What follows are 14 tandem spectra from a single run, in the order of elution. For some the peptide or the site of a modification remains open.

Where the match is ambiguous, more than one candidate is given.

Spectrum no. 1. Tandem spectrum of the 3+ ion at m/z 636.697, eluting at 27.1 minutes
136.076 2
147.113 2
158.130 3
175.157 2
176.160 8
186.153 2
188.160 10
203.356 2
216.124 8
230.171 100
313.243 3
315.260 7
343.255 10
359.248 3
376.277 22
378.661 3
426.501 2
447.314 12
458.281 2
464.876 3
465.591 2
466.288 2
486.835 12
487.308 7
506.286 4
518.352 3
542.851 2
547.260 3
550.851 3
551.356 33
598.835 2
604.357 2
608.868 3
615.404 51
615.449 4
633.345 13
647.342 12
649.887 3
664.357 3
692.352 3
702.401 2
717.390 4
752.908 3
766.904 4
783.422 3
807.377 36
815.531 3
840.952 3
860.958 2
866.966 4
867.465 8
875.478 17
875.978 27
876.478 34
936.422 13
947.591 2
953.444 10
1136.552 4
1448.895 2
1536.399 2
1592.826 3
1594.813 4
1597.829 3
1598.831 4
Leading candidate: [+229.1629]-LM[+31.9898]GEDEK[+229.1629]PAAK[+229.1629] (0.90)
Fragment assignments: {"230.171": "whole tag", "315.260": "a1", "343.255": "b1", "359.248": "y1-NH3", "376.277": "y1", "447.314": "y2", "486.835": "y5++", "487.308": "int(EK[+229.1629])", "506.286": "b2", "518.352": "y3", "551.356": "y6++", "608.868": "y7++", "615.404": "y4", "647.342": "b7++", "664.357": "a4", "692.352": "b4", "766.904": "b10++", "783.422": "y10++", "807.377": "b5", "936.422": "b6"}

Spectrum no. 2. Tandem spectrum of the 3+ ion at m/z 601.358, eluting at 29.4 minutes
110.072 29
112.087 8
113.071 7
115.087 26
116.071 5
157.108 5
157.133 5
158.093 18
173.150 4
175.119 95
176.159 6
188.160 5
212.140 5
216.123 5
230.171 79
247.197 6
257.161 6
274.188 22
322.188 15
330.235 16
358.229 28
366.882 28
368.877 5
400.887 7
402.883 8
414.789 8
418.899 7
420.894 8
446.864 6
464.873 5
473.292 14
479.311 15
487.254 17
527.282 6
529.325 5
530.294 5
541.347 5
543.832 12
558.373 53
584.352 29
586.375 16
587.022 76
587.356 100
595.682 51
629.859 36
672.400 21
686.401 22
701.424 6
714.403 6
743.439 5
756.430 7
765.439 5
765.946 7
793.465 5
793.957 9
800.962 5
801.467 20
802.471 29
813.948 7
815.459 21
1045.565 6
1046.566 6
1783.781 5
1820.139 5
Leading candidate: [+229.1629]-QLK[+229.1629]EEDGLRVR as its M+1 isotope (0.90)
Fragment assignments: {"112.087": "R-NH3 immonium", "157.108": "y1-H2O", "158.093": "y1-NH3", "175.119": "y1", "230.171": "whole tag", "257.161": "y2-NH3", "274.188": "y2", "330.235": "a1", "358.229": "b1", "414.789": "b3++", "479.311": "b4++", "487.254": "y8++", "543.832": "b5++", "629.859": "b7++", "686.401": "b8++"}

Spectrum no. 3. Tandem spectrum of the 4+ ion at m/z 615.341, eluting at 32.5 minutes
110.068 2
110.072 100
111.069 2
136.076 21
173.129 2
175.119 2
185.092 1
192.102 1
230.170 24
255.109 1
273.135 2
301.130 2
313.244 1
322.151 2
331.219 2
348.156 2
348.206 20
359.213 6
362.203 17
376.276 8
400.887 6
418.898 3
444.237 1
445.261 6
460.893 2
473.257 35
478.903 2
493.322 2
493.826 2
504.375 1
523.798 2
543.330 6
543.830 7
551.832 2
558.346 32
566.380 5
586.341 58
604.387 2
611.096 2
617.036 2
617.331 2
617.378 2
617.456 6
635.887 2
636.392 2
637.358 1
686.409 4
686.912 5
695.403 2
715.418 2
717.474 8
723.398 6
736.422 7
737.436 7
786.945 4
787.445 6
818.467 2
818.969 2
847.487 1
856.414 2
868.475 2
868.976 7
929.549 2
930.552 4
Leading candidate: [+229.1629]-ENLHYTTVADRPDIK[+100.0160]K[+229.1629] (0.85)
Fragment assignments: {"110.072": "H immonium", "136.076": "Y immonium", "230.170": "whole tag", "273.135": "int(HY-CO)", "301.130": "int(HY)", "331.219": "a1", "359.213": "b1", "362.203": "b4++", "376.276": "y1", "445.261": "a2", "473.257": "b2", "543.330": "y6++", "543.830": "y6++ iso1", "558.346": "a3", "586.341": "b3", "604.387": "y2", "695.403": "a4", "717.474": "y3", "723.398": "b4", "736.422": "y10++", "786.945": "y11++", "787.445": "y11++ iso1", "868.475": "y12++", "929.549": "y5"}

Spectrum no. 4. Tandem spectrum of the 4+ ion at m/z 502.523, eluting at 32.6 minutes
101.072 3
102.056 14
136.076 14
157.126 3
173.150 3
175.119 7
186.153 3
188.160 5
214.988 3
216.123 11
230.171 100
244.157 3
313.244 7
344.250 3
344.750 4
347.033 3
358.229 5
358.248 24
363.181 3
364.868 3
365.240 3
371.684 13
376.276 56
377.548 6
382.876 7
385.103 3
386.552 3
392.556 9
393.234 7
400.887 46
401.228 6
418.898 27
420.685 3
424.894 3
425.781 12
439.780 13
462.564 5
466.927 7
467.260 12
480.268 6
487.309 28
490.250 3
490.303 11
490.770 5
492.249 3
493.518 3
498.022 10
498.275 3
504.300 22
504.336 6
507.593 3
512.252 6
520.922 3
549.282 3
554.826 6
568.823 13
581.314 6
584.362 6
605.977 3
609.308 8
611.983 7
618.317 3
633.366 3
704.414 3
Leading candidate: [+229.1629]-YSEALK[+229.1629]DAQEK[+229.1629] + a calcium ion in place of two protons (+37.947 Da) (site open) (0.85); alternatively [+229.1629]-YSEALK[+229.1629]DAEQK[+229.1629] plus a calcium ion in place of two protons (+37.947 Da), site not determined (0.05)
Fragment assignments, assuming the first: {"101.072": "Q immonium", "102.056": "E immonium", "136.076": "Y immonium", "230.171": "whole tag", "365.240": "a1", "371.684": "y4++", "376.276": "y1", "393.234": "b1", "420.685": "y5-NH3++", "466.927": "y8+++", "467.260": "y8+++ iso1", "480.268": "b2", "498.022": "parent-H2O++++", "498.275": "parent-H2O++++ iso1", "581.314": "a3", "609.308": "b3", "633.366": "b7++"}

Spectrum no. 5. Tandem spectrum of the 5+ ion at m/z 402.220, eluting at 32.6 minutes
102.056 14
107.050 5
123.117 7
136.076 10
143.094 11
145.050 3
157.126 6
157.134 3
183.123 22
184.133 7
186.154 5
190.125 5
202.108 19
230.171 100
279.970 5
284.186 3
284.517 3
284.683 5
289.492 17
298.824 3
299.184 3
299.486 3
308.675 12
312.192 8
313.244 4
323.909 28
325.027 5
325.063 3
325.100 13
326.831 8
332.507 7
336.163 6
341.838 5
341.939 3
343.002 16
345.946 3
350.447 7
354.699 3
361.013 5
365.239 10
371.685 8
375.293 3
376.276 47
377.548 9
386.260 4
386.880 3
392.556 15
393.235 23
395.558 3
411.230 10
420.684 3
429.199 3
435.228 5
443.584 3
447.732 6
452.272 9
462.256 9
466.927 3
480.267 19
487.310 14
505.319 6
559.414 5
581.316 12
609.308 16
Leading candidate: [+229.1629]-YSEALK[+229.1629]DAQEK[+229.1629] with a calcium ion in place of two protons (+37.947 Da); the site is not settled (0.90)
Fragment assignments: {"102.056": "E immonium", "136.076": "Y immonium", "230.171": "whole tag", "336.163": "y3++", "365.239": "a1", "371.685": "y4++", "376.276": "y1", "393.235": "b1", "420.684": "y5-NH3++", "429.199": "y5++", "452.272": "a2", "462.256": "b2-H2O", "466.927": "y8+++", "480.267": "b2", "581.316": "a3", "609.308": "b3"}

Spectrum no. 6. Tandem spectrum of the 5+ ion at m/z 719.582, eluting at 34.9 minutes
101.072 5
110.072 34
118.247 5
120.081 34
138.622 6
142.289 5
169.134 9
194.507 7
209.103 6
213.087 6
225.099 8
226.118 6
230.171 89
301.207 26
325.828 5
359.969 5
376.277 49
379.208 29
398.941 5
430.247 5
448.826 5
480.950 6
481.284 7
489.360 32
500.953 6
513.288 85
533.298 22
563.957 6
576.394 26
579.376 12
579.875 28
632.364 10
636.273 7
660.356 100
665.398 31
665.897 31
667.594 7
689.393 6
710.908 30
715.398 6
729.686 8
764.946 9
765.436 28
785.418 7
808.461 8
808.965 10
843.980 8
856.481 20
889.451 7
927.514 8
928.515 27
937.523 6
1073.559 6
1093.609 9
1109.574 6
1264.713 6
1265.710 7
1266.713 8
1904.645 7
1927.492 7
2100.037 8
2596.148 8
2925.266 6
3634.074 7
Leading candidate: [+229.1629]-APDFPVAPQSHADVDEASAQGDK[+229.1629]SHSIK[+229.1629] as its M+2 isotope (0.90)
Fragment assignments: {"101.072": "Q immonium", "110.072": "H immonium", "120.081": "F immonium", "209.103": "int(HA)", "213.087": "int(PD)", "225.099": "int(SH)", "226.118": "int(PQ)", "230.171": "whole tag", "301.207": "b1", "376.277": "y1", "489.360": "y2", "513.288": "b3", "576.394": "y3", "579.376": "y6++", "579.875": "y6++ iso1", "632.364": "a4", "636.273": "int(PQSHAD)", "660.356": "b4", "665.398": "y8++", "665.897": "y8++ iso1", "764.946": "y10++", "808.461": "y11++", "808.965": "y11++ iso1", "843.980": "y12++", "856.481": "b6", "927.514": "b7", "928.515": "b7 iso1"}

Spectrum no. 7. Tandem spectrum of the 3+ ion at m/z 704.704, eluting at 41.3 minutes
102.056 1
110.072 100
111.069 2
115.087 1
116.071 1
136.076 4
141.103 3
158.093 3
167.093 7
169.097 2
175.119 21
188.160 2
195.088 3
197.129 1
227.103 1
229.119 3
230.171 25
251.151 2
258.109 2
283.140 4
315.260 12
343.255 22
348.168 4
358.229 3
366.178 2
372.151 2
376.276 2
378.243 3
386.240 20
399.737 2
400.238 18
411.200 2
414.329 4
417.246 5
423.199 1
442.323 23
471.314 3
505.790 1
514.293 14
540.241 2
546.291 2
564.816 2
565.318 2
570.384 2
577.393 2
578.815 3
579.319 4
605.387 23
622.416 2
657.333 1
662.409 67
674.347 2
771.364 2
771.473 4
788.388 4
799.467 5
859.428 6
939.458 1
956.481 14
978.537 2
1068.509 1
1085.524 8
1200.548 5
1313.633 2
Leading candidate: no peptide assigned

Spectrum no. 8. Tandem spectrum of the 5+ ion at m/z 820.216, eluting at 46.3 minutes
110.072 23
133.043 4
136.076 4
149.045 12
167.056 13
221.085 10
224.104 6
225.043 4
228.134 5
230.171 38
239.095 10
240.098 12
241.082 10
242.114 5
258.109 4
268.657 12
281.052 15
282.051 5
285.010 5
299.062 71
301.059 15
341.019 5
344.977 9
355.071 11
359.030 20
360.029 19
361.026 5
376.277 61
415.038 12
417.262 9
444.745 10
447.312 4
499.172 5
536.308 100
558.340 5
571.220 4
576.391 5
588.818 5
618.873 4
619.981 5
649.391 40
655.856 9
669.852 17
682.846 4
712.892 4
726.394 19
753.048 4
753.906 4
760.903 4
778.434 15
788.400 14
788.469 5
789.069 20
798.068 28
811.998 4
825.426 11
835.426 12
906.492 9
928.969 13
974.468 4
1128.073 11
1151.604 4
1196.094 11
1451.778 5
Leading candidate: [+229.1629]-ESEK[+229.1629]ENYLS[-18.0106]EHC[+57.0215]PPLHIPGSMSEVQELC[+57.0215]K[+229.1629] (0.35)
Fragment assignments: {"110.072": "H immonium", "133.043": "C(cam) immonium", "136.076": "Y immonium", "224.104": "int(PGS-H2O)", "228.134": "int(VQ)", "230.171": "whole tag", "240.098": "int(QE-H2O)", "242.114": "int(PGS)", "258.109": "int(QE)", "268.657": "y2++", "376.277": "y1", "444.745": "y5-H2O++", "536.308": "y2", "558.340": "int(PPLHI)", "649.391": "y3", "669.852": "b7++", "726.394": "b8++", "760.903": "b9++", "778.434": "y4", "825.426": "b10++", "835.426": "b17+++", "906.492": "y5", "1196.094": "b16++", "1451.778": "b8"}

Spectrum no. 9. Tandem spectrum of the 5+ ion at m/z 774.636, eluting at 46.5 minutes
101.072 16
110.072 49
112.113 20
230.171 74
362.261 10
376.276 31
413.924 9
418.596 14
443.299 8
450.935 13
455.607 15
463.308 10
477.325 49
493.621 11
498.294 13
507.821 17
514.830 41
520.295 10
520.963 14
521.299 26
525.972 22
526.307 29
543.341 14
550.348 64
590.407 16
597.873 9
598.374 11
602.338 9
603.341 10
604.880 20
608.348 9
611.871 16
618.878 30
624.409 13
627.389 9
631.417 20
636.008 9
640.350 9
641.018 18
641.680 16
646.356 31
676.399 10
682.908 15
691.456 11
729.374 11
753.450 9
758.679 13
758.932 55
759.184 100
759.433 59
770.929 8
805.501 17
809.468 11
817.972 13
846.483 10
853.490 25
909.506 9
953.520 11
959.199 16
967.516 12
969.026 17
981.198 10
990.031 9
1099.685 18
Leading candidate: no peptide assigned

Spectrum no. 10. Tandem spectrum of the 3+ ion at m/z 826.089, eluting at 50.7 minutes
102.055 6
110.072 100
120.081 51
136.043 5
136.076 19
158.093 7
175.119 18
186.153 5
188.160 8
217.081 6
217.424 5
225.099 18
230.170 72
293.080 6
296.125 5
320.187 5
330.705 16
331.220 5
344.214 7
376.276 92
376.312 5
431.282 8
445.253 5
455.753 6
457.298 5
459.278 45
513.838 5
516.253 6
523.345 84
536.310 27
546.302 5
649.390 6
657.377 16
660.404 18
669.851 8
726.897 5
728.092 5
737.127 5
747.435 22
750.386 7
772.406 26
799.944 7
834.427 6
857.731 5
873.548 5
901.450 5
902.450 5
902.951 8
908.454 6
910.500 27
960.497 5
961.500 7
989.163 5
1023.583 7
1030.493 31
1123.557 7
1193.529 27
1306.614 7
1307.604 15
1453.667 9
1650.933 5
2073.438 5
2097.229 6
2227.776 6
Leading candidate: [+229.1629]-TQPTDEEM[+31.9898]LFIYSHFK[+229.1629] (0.90)
Fragment assignments: {"102.055": "E immonium", "110.072": "H immonium", "120.081": "F immonium", "136.076": "Y immonium", "217.081": "int(TD)", "225.099": "int(SH)", "230.170": "whole tag", "293.080": "int(EM[+31.9898])", "330.705": "y3++", "331.220": "b1", "376.276": "y1", "431.282": "a2", "455.753": "y5++", "459.278": "b2", "523.345": "y2", "657.377": "b4", "660.404": "y3", "747.435": "y4", "772.406": "b5", "901.450": "b6", "902.450": "b6 iso1", "910.500": "y5", "1023.583": "y6", "1030.493": "b7", "1193.529": "b8", "1306.614": "b9", "1453.667": "b10"}

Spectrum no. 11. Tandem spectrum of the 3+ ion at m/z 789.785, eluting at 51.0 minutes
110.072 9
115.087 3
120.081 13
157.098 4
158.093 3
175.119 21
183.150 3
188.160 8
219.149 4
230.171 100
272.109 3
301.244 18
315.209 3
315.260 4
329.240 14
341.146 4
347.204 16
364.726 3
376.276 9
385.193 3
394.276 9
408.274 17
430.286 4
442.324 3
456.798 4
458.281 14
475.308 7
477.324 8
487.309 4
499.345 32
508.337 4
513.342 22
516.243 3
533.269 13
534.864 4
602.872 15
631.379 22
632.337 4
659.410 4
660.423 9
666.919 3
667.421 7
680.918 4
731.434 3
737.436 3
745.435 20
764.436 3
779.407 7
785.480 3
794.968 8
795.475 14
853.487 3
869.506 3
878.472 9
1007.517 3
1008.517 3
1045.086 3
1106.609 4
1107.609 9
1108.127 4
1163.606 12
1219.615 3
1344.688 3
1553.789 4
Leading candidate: not identified

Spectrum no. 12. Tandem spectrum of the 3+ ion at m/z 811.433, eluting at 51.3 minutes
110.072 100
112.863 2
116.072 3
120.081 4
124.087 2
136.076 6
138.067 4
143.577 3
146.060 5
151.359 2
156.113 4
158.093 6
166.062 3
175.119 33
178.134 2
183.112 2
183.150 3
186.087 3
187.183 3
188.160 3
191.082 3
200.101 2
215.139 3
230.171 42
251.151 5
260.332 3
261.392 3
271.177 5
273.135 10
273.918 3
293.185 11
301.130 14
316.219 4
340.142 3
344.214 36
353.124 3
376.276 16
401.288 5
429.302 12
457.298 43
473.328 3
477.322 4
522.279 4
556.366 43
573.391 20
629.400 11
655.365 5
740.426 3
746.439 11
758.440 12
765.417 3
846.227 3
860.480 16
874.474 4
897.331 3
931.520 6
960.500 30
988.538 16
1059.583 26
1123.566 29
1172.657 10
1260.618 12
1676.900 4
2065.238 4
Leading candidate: [+229.1629]-NLVW[+3.9949]NAGALHYSDEVEIIR (0.90)
Fragment assignments: {"110.072": "H immonium", "136.076": "Y immonium", "158.093": "y1-NH3", "175.119": "y1", "186.087": "int(NA)", "230.171": "whole tag", "251.151": "int(LH)", "271.177": "y2-NH3", "273.135": "int(HY-CO)", "301.130": "int(HY)", "316.219": "a1", "344.214": "b1", "401.288": "y3", "429.302": "a2", "457.298": "b2", "556.366": "b3", "629.400": "y5", "655.365": "b10++", "740.426": "y6-H2O", "746.439": "b4", "758.440": "y6", "860.480": "b5", "931.520": "b6", "960.500": "y8", "988.538": "b7", "1059.583": "b8", "1123.566": "y9", "1172.657": "b9", "1260.618": "y10"}

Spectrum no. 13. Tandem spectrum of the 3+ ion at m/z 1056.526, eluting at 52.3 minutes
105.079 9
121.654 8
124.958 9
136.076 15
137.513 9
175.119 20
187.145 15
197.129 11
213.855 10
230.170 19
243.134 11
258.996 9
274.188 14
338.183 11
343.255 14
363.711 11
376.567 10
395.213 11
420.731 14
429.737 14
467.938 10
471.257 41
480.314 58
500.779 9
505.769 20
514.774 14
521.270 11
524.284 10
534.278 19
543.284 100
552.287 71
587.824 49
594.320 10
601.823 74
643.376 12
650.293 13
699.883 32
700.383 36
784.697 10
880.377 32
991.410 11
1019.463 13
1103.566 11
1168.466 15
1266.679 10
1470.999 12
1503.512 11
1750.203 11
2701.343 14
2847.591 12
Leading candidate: [+229.1629]-IHYTNTSGVLTLEILDC[+57.0215]QTED[-18.0106]GGTYR (0.30); alternatively [+229.1629]-IHYTNTSGVLTLEILDC[+57.0215]QTEDGGT[-18.0106]YR (0.05)
Fragment assignments, assuming the first: {"136.076": "Y immonium", "175.119": "y1", "230.170": "whole tag", "243.134": "int(LE)", "338.183": "y2", "343.255": "b1", "363.711": "b4-H2O++", "420.731": "b5-H2O++", "429.737": "b5++", "471.257": "b6-H2O++", "480.314": "b2", "514.774": "b7-H2O++", "543.284": "b8-H2O++", "552.287": "b8++", "601.823": "b9++", "643.376": "b3", "650.293": "y6", "699.883": "b11-H2O++", "700.383": "b11-NH3++", "880.377": "y8", "991.410": "y9-NH3", "1103.566": "b8", "1168.466": "y10"}

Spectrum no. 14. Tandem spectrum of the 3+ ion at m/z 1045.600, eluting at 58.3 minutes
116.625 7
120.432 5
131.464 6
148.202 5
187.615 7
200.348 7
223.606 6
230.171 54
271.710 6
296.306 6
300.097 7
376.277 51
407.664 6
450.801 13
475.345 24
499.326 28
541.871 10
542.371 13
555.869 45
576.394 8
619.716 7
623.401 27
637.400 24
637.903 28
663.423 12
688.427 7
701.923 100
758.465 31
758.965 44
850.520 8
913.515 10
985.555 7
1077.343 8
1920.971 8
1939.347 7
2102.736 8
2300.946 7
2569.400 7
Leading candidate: [+229.1629]-IK[+229.1629]AEPLYELVTATDFAYSSTVK[+229.1629] as its M+1 isotope (0.99)
Fragment assignments: {"230.171": "whole tag", "376.277": "y1", "450.801": "b4++", "475.345": "y2", "499.326": "b5++", "555.869": "b6++", "576.394": "y3", "637.400": "b7++", "637.903": "b7++ iso1", "663.423": "y4", "701.923": "b8++", "758.465": "b9++", "758.965": "b9++ iso1", "913.515": "y6"}

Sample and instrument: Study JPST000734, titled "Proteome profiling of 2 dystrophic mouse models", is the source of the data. The sample material stems from Mus musculus. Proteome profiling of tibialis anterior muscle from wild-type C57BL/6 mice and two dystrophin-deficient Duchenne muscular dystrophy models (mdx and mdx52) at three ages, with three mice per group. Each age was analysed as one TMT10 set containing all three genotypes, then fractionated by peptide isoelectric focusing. The sample: strain: C57BL/6 background; material: tibialis anterior muscle; health: mixed: healthy and Duchenne muscular dystrophy models; time: 80 weeks of age; multiplexed genotypes: wild type, mdx, mdx52 (3 mice each); fraction: IEF fraction 65. Proteolysis was carried out with trypsin. Precursors were fragmented using HCD; instrument: Q Exactive.